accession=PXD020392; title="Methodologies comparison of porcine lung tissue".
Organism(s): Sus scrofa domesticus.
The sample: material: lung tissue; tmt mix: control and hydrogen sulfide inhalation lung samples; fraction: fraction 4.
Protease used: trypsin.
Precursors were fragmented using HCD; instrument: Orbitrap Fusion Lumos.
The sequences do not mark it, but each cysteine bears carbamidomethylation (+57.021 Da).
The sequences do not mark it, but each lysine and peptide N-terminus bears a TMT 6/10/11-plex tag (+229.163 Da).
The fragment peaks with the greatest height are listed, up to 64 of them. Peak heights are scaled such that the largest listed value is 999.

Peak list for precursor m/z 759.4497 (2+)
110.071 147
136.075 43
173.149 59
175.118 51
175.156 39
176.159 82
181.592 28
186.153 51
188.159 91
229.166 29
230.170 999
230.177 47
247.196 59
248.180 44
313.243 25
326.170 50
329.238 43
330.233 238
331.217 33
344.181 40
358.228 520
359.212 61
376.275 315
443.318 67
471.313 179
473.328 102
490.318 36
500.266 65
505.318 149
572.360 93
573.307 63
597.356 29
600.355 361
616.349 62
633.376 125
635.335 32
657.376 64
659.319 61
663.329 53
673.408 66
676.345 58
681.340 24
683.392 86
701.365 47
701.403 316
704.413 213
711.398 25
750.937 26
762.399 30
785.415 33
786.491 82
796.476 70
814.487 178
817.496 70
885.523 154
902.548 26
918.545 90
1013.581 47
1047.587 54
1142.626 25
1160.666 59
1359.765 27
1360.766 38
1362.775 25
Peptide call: QLETLAQEK
Posterior probability: 99%
PTMs: only the fixed ones
Elemental formula: C61[13C]8H118N14[15N]2O21
Theoretical neutral mass: 1516.8867 Da
Intensity explained: 73%
Bond coverage: 8 of 8
Ion assignments: 230.170 tag ion | 326.170 int. LET-H2O | 330.233 a1 | 344.181 int. LET | 358.228 b1 | 376.275 y1 | 443.318 a2 | 471.313 b2 | 505.318 y2 | 572.360 a3 | 600.355 b3 | 616.349 y3-NH3 | 633.376 y3 | 673.408 a4 | 683.392 b4-H2O | 701.403 b4 | 704.413 y4 | 750.937 p-NH3++ | 786.491 a5 | 796.476 b5-H2O | 814.487 b5 | 817.496 y5 | 885.523 b6 | 918.545 y6 | 1013.581 b7 | 1047.587 y7 | 1142.626 b8 | 1160.666 y8